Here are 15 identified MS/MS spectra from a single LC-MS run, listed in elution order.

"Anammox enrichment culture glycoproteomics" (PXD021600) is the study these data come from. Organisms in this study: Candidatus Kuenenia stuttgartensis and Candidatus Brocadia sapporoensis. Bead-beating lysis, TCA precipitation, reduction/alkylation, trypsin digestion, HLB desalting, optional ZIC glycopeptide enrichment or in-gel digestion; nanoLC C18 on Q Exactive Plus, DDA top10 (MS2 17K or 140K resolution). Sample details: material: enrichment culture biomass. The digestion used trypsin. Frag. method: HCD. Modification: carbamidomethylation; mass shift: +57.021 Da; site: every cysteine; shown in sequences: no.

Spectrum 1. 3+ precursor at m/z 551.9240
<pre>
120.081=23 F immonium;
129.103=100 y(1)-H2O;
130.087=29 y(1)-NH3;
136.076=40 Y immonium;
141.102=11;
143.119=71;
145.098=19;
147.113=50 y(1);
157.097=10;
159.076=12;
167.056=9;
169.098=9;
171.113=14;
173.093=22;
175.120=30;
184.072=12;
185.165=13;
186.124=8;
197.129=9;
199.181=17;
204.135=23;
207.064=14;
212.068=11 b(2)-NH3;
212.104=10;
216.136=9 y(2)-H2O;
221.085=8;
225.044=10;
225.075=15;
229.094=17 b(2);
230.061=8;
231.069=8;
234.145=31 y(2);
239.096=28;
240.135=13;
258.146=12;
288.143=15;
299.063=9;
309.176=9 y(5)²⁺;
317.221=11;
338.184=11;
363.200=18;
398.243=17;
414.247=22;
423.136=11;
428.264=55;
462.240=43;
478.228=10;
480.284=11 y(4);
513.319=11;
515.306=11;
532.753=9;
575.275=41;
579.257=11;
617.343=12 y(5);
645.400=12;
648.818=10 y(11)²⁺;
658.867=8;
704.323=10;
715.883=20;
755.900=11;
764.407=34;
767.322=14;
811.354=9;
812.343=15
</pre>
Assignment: NNEKDGESYHFVSK 0.90

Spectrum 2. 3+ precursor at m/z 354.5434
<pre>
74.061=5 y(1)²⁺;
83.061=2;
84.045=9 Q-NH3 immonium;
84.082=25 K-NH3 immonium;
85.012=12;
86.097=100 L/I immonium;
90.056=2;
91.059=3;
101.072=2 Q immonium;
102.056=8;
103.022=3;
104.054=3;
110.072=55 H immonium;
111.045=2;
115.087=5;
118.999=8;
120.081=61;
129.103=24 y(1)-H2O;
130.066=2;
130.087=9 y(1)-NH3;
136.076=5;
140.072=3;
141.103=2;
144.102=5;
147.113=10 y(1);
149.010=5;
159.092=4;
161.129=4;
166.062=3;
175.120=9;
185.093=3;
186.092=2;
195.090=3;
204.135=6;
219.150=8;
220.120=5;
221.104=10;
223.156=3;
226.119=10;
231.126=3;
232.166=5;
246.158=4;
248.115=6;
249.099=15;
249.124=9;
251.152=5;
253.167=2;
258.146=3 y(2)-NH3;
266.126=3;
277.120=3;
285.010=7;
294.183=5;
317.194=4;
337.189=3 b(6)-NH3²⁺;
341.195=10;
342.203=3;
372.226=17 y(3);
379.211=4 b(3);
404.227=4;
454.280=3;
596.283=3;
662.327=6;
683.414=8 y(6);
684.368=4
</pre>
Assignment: IQHPTLPQK 0.90

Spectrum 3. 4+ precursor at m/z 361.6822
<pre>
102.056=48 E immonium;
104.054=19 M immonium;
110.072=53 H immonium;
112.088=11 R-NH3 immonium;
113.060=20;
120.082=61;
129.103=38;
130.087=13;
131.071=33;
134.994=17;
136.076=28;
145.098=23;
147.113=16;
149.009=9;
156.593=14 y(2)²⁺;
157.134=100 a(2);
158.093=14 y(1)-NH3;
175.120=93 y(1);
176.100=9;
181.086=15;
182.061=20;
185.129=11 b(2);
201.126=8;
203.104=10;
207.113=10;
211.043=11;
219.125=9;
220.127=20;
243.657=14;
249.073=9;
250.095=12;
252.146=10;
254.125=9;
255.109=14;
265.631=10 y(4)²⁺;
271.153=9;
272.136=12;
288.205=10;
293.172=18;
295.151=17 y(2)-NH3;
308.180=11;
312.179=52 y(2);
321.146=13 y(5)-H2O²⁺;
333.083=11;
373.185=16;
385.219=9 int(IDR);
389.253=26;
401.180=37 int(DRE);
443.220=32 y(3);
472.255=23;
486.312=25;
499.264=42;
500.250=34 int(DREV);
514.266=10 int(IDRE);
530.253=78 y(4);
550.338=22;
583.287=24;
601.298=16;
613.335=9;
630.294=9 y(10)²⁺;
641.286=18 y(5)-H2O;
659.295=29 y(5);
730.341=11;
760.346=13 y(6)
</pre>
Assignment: AIDREVTESMHR 0.99

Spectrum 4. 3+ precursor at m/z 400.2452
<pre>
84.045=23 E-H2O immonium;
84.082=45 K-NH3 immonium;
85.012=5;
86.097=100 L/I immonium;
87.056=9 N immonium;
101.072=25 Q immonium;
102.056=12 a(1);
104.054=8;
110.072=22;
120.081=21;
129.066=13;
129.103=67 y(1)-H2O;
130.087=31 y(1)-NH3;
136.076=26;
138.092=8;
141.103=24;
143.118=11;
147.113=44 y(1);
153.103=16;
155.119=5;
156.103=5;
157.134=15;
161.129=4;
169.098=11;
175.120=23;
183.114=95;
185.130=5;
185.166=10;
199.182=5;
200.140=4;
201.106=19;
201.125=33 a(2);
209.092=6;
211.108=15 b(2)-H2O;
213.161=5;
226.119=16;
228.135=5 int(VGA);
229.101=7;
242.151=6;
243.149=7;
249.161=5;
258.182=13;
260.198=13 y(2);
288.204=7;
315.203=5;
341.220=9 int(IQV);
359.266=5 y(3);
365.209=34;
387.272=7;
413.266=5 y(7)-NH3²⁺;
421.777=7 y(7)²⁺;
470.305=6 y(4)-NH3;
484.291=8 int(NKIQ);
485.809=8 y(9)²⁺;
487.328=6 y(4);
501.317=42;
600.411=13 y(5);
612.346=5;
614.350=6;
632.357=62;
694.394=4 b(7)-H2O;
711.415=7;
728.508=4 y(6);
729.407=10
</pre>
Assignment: EVGANKIQVIK 0.99

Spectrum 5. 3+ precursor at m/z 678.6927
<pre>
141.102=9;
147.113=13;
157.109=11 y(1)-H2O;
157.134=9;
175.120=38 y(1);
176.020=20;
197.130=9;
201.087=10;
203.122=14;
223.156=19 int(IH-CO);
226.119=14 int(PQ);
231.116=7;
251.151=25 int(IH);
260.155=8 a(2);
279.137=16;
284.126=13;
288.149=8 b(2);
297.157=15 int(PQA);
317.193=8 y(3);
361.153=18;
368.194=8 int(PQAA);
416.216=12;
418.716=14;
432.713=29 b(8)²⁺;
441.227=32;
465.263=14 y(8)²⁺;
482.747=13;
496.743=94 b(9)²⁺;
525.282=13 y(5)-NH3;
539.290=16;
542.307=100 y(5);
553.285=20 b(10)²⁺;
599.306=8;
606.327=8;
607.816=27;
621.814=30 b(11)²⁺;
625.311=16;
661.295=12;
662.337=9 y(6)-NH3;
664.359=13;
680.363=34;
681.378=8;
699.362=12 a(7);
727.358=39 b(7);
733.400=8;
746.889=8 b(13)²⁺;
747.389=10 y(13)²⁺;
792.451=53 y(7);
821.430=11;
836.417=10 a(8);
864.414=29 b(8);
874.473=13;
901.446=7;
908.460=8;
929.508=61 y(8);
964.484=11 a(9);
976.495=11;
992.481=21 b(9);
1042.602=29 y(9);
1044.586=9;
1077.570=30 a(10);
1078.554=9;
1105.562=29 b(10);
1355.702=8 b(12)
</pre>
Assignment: RMPGVGEHQIHIHPQAAR 0.99

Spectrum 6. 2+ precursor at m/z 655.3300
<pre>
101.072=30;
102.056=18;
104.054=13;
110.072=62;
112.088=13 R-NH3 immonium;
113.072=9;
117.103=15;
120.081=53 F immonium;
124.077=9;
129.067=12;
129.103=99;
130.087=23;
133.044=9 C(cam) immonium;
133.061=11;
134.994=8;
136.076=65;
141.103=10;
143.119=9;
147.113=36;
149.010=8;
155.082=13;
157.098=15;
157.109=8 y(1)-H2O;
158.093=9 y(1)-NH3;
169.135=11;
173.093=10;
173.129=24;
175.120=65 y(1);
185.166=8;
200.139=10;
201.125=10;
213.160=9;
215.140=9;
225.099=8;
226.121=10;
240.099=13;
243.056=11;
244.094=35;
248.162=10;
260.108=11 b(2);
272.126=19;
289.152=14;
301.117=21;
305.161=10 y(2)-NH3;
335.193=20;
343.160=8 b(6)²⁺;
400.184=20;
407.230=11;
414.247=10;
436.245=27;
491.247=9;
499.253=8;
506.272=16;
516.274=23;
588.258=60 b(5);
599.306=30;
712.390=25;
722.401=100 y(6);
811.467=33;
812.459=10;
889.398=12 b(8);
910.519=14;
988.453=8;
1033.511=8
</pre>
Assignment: VCGRDPGFVFR 0.99

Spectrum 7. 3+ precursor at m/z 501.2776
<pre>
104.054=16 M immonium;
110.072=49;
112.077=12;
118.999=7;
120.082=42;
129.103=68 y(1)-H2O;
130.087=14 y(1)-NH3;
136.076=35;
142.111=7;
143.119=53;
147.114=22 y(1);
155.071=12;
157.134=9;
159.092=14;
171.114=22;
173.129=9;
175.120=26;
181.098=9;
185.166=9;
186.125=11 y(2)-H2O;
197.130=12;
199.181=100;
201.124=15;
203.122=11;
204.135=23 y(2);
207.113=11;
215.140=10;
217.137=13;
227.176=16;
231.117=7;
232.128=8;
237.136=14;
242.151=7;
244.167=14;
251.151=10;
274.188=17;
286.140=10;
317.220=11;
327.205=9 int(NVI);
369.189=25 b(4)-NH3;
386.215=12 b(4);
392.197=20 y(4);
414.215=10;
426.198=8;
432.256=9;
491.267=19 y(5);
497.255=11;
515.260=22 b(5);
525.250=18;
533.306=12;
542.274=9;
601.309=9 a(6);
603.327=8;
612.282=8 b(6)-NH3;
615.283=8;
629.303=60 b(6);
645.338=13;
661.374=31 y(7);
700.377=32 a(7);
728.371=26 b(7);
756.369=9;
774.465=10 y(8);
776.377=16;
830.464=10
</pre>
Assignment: RAGTENVIGIVGMGK 0.99

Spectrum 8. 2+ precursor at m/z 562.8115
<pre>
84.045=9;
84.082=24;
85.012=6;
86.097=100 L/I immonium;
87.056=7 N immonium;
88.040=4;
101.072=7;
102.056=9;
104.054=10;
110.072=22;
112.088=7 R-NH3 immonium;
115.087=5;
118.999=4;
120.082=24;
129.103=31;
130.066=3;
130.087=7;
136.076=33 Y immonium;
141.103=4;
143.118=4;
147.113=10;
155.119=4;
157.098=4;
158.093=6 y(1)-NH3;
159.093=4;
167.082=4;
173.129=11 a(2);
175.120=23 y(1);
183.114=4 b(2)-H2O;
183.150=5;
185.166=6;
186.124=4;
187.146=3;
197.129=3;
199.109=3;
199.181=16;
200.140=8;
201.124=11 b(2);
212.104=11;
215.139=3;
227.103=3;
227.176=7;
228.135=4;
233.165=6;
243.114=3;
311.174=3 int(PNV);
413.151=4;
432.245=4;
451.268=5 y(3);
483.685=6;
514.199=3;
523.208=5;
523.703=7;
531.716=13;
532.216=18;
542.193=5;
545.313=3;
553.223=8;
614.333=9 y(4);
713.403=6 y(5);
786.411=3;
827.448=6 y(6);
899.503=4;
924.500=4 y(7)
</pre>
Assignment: LSPNVYYLR 0.99

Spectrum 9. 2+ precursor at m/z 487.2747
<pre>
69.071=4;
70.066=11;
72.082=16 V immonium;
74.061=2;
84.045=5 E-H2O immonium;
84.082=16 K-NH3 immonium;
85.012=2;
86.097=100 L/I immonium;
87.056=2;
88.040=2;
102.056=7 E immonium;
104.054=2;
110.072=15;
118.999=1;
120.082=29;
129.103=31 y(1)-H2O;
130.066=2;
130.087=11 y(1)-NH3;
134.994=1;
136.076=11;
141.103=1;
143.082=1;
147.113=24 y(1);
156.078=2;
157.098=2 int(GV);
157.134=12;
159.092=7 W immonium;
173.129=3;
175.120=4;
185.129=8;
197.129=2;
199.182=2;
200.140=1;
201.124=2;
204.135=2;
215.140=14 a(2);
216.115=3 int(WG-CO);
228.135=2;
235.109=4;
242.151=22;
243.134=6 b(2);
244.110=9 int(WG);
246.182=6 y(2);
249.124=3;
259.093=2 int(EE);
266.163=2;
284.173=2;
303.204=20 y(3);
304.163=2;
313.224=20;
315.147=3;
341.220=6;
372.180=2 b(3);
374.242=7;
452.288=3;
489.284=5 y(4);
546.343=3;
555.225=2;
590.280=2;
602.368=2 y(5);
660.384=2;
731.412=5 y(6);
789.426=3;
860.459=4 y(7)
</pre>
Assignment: IEELWGVK 0.99

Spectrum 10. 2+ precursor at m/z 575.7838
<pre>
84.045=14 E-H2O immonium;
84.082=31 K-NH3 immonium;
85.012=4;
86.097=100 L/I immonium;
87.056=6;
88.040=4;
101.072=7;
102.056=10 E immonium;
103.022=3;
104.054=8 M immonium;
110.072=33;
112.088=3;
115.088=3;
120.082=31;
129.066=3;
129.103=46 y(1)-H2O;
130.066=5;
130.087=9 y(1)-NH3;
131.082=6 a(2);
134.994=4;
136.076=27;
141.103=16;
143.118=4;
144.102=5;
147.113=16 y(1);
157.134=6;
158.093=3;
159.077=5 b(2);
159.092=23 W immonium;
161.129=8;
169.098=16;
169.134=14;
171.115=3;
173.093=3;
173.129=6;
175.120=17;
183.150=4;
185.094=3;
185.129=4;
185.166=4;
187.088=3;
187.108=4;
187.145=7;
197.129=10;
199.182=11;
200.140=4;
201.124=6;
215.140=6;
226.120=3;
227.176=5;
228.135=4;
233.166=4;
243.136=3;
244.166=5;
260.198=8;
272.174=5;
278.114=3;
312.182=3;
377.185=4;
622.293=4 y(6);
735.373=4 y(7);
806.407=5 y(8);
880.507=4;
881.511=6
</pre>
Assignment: SAWALASMGEK 0.99

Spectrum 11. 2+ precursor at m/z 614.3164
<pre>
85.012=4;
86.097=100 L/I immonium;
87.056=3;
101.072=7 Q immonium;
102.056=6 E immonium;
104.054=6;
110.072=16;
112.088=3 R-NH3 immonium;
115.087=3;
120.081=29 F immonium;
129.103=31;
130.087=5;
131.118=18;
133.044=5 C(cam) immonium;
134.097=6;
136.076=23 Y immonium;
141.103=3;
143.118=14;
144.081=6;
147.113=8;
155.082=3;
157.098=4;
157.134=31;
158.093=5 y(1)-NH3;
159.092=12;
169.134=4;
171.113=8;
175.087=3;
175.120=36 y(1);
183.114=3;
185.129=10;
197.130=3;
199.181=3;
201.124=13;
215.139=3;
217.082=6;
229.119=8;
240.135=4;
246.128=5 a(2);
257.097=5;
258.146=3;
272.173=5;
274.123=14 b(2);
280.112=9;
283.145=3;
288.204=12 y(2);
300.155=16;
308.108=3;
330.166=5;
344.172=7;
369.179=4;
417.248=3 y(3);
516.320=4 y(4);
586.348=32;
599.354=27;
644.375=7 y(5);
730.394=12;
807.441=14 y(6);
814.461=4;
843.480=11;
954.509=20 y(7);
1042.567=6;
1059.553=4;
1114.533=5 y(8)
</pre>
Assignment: ICFYQVEIR 0.99

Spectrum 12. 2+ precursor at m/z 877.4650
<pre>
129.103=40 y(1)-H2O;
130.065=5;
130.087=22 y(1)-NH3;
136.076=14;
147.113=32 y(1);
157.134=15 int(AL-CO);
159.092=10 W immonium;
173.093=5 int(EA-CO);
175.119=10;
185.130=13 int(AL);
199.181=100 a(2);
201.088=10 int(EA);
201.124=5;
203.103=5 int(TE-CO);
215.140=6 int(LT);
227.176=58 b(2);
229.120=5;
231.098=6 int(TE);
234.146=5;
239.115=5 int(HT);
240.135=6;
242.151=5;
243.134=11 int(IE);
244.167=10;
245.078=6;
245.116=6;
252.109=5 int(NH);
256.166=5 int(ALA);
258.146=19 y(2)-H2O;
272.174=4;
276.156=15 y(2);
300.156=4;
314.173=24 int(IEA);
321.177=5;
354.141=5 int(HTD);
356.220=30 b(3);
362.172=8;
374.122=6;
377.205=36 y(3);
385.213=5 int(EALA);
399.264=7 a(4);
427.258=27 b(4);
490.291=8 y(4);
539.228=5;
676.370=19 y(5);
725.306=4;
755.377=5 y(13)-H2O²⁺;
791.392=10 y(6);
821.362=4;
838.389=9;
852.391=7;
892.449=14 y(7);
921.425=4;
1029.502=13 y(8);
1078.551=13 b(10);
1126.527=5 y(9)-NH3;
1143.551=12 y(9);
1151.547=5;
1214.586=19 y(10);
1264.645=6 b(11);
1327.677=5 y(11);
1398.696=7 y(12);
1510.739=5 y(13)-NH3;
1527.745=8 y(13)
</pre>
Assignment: LIEALANHTDWLTEK 0.99

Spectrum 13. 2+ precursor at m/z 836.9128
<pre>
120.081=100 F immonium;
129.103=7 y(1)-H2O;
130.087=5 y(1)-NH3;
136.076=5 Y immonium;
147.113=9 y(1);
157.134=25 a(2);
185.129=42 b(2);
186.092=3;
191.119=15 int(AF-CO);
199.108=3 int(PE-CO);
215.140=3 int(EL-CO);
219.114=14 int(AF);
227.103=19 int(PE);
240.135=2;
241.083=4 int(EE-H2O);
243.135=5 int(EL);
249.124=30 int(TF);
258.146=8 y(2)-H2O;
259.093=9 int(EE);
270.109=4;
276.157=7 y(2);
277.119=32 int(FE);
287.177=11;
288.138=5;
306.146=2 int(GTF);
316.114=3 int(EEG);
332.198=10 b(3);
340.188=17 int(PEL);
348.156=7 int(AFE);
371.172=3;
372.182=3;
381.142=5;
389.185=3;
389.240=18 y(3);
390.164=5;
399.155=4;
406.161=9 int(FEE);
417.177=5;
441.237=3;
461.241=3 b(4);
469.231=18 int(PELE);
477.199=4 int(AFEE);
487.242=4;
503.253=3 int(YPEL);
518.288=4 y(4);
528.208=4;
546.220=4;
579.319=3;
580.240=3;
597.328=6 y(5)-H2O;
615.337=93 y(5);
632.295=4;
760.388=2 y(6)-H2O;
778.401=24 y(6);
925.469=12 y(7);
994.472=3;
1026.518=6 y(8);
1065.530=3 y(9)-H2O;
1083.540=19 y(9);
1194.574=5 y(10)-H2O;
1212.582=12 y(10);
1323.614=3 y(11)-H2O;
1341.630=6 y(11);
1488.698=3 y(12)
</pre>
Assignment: IAFEEGTFYPELEK 0.99

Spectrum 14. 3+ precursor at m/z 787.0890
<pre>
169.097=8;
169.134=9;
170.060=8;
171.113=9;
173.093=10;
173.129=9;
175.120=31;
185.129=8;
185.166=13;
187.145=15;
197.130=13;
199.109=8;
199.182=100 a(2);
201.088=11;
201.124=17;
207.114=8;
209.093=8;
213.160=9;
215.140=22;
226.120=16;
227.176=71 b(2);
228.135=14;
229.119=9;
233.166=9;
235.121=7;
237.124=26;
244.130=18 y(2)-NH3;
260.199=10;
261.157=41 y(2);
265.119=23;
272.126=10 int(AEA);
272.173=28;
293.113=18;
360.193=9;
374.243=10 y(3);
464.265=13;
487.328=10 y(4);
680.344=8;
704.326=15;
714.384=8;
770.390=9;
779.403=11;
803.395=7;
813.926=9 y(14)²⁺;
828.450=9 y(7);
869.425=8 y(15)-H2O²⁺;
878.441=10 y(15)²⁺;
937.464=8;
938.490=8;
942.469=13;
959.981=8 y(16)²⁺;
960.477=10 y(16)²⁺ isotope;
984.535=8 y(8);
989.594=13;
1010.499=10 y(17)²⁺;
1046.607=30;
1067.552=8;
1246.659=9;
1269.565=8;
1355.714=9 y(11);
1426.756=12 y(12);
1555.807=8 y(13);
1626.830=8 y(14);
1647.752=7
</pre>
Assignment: IIITYEAEAEEIRPEDIINK 0.99

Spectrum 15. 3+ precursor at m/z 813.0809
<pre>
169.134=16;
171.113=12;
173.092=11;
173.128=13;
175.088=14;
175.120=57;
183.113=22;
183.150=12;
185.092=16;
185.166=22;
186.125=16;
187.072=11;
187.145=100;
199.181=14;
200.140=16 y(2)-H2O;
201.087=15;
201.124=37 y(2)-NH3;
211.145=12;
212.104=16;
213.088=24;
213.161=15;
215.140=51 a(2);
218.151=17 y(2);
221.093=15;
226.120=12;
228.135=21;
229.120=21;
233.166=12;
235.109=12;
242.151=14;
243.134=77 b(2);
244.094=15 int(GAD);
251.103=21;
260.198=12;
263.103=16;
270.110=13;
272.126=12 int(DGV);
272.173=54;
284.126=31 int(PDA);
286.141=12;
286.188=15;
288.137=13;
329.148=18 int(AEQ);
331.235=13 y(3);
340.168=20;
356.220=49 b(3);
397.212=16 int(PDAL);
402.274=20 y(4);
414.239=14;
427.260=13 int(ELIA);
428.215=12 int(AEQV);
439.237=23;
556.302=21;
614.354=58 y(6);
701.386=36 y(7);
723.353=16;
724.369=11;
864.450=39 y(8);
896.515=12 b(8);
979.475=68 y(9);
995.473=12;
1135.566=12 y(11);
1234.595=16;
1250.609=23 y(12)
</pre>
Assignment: IELIAEQVYGADGVDYSPDALAK 0.99